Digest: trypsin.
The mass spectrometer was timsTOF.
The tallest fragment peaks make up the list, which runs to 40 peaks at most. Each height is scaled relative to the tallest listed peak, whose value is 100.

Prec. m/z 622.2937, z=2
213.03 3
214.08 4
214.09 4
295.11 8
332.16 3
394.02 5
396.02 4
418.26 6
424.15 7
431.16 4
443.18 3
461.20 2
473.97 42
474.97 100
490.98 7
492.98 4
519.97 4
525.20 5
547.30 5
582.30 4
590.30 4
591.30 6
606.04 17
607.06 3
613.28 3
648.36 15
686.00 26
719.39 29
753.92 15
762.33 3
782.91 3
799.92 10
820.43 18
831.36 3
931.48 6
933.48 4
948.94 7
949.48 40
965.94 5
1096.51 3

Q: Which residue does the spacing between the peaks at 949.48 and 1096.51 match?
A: The peaks are 147.03 apart, matching methionine (M) with oxidation with residue mass 147.04.

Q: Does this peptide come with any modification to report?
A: Yes, specifically oxidation on M2.

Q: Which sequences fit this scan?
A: FM[+15.9949]ETATESLAK
Estimated confidence: firm
Also possible: nothing close

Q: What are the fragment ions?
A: [(295.11, "b2"), (418.26, "y4"), (424.15, "b3"), (461.20, "b4-CH4SO"), (525.20, "b4"), (547.30, "y5"), (613.28, "parent-H2O++"), (648.36, "y6"), (719.39, "y7"), (762.33, "b7-CH4SO"), (820.43, "y8"), (949.48, "y9"), (1096.51, "y10")]

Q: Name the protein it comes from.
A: Fetuin-B (FETUB, Q58D62), residues 168 to 178.

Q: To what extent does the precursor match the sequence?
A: The error is -5.9 ppm relative to the theoretical m/z of 622.2974.